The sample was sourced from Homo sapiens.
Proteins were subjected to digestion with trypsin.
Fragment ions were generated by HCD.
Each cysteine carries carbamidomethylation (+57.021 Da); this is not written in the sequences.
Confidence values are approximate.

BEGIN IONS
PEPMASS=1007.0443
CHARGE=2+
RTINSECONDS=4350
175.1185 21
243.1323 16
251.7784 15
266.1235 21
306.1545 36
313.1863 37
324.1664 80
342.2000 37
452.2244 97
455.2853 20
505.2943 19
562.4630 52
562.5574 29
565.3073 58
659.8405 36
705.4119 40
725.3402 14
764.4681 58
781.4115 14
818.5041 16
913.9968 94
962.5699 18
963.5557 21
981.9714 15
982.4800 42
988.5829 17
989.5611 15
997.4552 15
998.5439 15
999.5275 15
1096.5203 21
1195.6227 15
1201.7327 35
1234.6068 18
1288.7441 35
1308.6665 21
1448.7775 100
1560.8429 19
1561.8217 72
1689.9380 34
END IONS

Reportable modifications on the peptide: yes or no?
No modifications to list.

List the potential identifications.
SVHQICSGQVVLSLSTAVK
How sure: 0.99
Could also be: none close

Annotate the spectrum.
266.1235 internal HQ
306.1545 b3-H2O
324.1664 b3
452.2244 b4
505.2943 y5
565.3073 b5
705.4119 y7
725.3402 b6
818.5041 y8
913.9968 y17++
997.4552 b9
998.5439 parent-NH3++
1096.5203 b10
1201.7327 y12
1288.7441 y13
1308.6665 b12
1448.7775 y14
1689.9380 y16